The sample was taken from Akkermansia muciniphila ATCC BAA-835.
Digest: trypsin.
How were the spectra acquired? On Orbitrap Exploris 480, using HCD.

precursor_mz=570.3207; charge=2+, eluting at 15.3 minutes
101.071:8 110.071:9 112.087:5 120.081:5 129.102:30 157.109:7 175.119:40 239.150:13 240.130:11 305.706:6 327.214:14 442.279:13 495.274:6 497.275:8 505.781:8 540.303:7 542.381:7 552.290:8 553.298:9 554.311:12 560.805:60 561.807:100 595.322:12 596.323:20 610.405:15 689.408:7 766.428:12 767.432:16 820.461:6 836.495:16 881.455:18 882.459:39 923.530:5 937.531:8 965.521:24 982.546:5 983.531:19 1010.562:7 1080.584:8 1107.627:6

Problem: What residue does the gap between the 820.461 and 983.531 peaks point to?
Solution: Difference 163.070, in line with tyrosine (Y) (residue mass 163.063).

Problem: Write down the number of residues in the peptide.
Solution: 8 residues.

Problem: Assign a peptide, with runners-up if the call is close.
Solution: RYQIKFER
ID confidence: 0.99

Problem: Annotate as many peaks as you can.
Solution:
Imm-Q 101.07
Imm-R-NH3 112.09
Imm-F 120.08
y(1)-H2O 157.11
y(1) 175.12
precursor-NH3(2+) 561.81
b(5) 689.41
y(6) 820.46
a(7) 937.53
b(7) 965.52
y(7) 983.53
Likely also present: TDQTGTPSSPEPPKLR, 3+, precursor 570.96. Ions: y(5) 610.41, y(7) 836.50, y(8) 923.53, y(9) 1010.56